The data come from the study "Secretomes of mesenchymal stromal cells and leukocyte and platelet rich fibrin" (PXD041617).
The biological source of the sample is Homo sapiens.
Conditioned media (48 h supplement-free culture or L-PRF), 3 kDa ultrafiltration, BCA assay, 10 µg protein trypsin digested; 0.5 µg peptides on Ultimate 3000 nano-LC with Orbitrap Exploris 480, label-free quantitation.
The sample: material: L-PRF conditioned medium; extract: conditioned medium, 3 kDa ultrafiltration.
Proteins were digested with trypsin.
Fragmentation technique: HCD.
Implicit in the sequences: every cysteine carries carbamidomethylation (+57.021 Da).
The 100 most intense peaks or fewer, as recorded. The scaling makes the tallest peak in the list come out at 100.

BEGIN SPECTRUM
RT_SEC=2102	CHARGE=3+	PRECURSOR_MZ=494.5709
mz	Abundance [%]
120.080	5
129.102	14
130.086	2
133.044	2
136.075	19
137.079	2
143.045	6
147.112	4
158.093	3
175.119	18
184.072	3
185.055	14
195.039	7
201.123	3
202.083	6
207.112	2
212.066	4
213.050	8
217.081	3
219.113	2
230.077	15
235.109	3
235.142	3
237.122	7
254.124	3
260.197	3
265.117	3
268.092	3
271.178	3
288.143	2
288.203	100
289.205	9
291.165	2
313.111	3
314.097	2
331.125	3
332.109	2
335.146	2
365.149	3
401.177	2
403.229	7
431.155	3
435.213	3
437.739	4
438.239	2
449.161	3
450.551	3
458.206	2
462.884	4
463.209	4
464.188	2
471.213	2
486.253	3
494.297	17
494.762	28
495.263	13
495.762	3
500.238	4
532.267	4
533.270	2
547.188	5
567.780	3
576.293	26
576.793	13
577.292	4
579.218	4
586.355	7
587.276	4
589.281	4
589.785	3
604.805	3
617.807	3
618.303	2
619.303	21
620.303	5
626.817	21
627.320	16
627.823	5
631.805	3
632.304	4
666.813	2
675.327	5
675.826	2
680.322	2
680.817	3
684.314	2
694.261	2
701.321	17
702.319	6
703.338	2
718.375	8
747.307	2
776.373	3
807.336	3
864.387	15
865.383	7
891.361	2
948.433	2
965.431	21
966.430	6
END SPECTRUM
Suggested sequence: DNTYNRVSEDLR
Estimated probability: 0.99
Mods: none; Molecular formula: C60H96N20O24; Intensity explained: 54%; Bonds covered: 9 of 11; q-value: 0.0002; Species: Homo sapiens
Peak identities: 175.119 is y1, 288.203 is y2, 403.229 is y3, 532.267 is y4, 619.303 is y5, 718.375 is y6, 437.739 is y7++, 576.293 is y9++, 626.817 is y10++, 230.077 is b2, 331.125 is b3, 158.093 is y1-NH3, 271.178 is y2-NH3, 486.253 is y8-NH3++, 567.780 is y9-NH3++, 617.807 is y10-H2O++, 675.327 is y11-NH3++, 212.066 is b2-H2O, 213.050 is b2-NH3, 313.111 is b3-H2O, 314.097 is b3-NH3, 747.307 is b6-NH3, 202.083 is a2, 217.081 is internal-SE, 237.122 is internal-TY-CO, 265.117 is internal-TY, 332.109 is internal-SED, 136.075 is Imm-Y, 137.079 is Imm-Y isotope, 289.205 is y2 isotope, 438.239 is y7++ isotope, 533.270 is y4 isotope, 576.793 is y9++ isotope, 577.292 is y9++ 2nd isotope, 620.303 is y5 isotope, 627.320 is y10++ isotope, 627.823 is y10++ 2nd isotope, 675.826 is y11-NH3++ isotope